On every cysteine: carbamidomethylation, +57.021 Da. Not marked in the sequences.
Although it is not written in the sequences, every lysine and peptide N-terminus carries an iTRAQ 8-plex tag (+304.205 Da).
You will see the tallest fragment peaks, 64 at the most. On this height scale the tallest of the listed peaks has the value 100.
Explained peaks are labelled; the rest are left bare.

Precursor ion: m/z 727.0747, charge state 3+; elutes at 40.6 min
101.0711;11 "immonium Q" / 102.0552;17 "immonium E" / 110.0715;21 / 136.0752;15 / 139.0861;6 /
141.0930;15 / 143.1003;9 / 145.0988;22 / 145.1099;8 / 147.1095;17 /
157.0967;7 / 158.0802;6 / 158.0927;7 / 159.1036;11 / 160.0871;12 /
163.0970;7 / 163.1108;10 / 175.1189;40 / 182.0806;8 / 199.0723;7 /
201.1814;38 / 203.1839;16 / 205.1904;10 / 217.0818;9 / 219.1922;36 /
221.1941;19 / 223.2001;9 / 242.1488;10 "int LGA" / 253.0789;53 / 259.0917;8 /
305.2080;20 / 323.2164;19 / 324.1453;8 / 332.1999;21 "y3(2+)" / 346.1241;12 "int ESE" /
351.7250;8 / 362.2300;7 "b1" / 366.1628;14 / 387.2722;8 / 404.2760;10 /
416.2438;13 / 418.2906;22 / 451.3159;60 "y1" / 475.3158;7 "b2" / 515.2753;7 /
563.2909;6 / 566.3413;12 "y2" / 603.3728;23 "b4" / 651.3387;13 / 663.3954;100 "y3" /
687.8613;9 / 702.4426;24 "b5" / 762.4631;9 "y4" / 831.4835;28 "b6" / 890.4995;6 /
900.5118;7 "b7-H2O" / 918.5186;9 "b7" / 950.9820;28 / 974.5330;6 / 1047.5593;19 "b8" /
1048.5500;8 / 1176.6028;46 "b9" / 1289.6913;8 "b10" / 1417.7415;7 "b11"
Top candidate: GLGAVESEEIQVPDK (99%)
Mods: only the fixed ones | Formula: C81[13C]14H159N23[15N]2O32 | Theoretical neutral mass: 2178.1993 Da | Precursor mass error: +1.3 ppm | Intensity explained: 41% | Backbone bonds with an ion: 13 of 14 | Protein's organism: Penaeus vannamei | Observed mass: 2178.202 Da

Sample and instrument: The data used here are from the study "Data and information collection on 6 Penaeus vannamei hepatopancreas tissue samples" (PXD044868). This sample is of Penaeus vannamei origin. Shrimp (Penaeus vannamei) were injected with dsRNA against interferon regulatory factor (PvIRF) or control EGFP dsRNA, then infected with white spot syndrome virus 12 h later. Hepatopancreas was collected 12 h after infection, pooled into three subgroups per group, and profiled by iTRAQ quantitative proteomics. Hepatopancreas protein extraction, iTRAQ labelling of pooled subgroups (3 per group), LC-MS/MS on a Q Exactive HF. Sample conditions: material: hepatopancreas; treatment: white spot syndrome virus infection; time: 12 h post infection. Digestion was done with trypsin. The mass spectrometer was Q Exactive HF.